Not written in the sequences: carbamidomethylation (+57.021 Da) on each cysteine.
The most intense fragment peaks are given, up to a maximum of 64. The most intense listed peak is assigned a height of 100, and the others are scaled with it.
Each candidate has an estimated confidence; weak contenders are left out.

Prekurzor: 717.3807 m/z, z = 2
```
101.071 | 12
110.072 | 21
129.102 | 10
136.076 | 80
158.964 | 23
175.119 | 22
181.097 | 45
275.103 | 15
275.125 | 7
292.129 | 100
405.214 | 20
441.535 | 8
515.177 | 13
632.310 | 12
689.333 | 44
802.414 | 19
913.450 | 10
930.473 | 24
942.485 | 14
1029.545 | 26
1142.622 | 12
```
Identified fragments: y1 +R 175.119; y6 632.310; y7 +G 689.333; y8 +I 802.414; y9 +Q 930.473; y10 +V 1029.545; y11 +I 1142.622; b2 +YQ 292.129; b3 +I 405.214; y9-NH3 913.450; b2-NH3 275.103; imm Q 101.071; imm Y 136.076
Leading candidate: YQIVQIGGSNAQR 99%
Modifications: none
Formula: C61H100N20O20
Backbone bonds with an ion: 7 of 12
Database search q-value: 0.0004

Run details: Organism(s): Rattus norvegicus. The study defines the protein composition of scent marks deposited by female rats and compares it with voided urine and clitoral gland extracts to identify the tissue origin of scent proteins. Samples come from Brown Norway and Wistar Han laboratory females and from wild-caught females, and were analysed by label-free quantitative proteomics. Conditions of this sample: method: nanoLC-MS/MS, data-dependent acquisition, label-free. Digestion was done with trypsin.